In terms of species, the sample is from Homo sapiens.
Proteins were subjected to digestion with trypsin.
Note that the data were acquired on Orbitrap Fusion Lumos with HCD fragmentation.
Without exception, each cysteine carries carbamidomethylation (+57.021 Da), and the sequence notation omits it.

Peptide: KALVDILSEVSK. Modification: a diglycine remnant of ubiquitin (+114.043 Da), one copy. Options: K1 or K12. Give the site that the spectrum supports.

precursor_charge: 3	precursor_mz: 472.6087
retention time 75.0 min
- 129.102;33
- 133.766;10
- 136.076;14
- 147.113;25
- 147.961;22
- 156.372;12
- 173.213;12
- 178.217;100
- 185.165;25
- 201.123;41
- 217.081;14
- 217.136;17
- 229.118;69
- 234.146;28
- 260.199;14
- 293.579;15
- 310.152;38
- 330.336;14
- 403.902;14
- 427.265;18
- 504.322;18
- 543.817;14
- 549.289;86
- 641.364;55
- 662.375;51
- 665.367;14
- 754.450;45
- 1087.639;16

The answer is K1, corresponding to K(+114.04)ALVDILSEVSK. With the modification on K1 there is a fit to y5 at 549.289, b5 at 641.364 and y6 at 662.375; with it on K12 there is not.

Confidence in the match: 99%
Fragment assignments: y5 = 549.289; b5 = 641.364; y6 = 662.375; b6 = 754.450; y1-H2O = 129.102; y2 = 234.146; y1 = 147.113; b3 = 427.265